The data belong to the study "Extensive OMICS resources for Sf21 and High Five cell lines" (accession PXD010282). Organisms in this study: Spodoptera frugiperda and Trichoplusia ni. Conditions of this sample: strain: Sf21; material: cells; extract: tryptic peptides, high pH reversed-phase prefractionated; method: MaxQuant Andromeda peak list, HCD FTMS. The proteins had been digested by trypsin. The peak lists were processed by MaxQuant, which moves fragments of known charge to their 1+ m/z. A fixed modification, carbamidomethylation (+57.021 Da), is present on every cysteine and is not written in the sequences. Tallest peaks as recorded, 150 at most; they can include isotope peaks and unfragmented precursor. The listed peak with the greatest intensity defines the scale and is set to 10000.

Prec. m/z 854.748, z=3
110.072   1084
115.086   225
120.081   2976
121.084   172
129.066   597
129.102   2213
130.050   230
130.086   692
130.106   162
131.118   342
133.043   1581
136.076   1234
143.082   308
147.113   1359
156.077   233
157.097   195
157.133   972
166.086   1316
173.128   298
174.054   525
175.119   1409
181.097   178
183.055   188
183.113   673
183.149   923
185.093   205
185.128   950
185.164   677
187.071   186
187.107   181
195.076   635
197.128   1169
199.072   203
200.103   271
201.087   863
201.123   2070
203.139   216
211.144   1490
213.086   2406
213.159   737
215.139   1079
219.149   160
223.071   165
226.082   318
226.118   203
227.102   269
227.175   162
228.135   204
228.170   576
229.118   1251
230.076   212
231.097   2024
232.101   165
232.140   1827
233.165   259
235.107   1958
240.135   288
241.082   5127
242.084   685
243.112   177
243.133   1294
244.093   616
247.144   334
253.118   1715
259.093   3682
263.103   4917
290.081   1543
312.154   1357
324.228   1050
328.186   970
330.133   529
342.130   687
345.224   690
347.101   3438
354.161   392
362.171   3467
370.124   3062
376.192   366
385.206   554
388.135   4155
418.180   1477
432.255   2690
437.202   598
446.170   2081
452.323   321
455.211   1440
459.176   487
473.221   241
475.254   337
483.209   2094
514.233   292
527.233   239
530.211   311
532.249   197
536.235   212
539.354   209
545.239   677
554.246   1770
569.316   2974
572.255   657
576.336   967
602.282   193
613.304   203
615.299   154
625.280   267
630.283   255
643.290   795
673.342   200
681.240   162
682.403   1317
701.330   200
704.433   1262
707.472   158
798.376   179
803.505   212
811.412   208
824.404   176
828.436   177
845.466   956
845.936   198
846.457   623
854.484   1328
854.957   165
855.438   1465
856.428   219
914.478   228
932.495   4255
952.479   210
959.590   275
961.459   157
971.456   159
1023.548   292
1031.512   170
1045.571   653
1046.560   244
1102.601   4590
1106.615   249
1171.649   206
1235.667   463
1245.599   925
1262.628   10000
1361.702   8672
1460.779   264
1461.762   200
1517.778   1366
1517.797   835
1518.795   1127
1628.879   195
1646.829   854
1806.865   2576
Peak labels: 1262.63 [y11+], 1361.70 [y12+], 241.08 [b2-H2O+], 1102.60 [y10+], 932.50 [y8+], 388.14 [b3+], 259.09 [b2+], 347.10 [CEG internal], 370.12 [b3-H2O+], 569.32 [y5+], 432.26 [y4+], 1806.87 [y16+], 129.10 [GV-CO internal], 483.21 [b4-H2O+], 446.17 [CEGV internal], 201.12 [LS internal], 231.10 [a2+], 232.14 [y2+], 554.25 [b5-H2O+], 133.04 [Imm-C(cam)], 290.08 [CE internal], 175.12 [y1+], 682.40 [y6+], 243.13 [EI internal], 136.08 [Imm-Y], 1518.80 [y14+ M+1], 110.07 [Imm-H], 215.14 [EI-CO internal], 157.13 [IA-CO internal], 845.47 [y7+], 185.13 [IA internal], 1245.60 [y11-NH3+], 1646.83 [y15+], 1517.80 [y14+], 643.29 [b6+], 345.22 [y3+], 242.08 [b2-H2O+ M+1], 183.11 [LS-H2O internal], 572.26 [b5+], 1045.57 [y9+], 385.21 [EIAA internal], 143.08 [AA internal], 173.13 [LS-CO internal], 625.28 [b6-H2O+], 1460.78 [y13+], 914.48 [y8-H2O+], 115.09 [AA-CO internal], 157.10 [GV internal], 187.07 [EG internal], 828.44 [y7-NH3+], 1031.51 [y19++], 232.10 [a2+ M+1], 130.11 [GV-CO internal M+1], 615.30 [a6+]
Likeliest peptide: EEEIAAICEGVVCGLSYLHSLGR
Posterior probability: 99%
Mods: only the fixed ones
Calculated mass: 2561.2254 Da
Bonds covered: 21 of 22
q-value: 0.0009
Order not shown by the fragments: none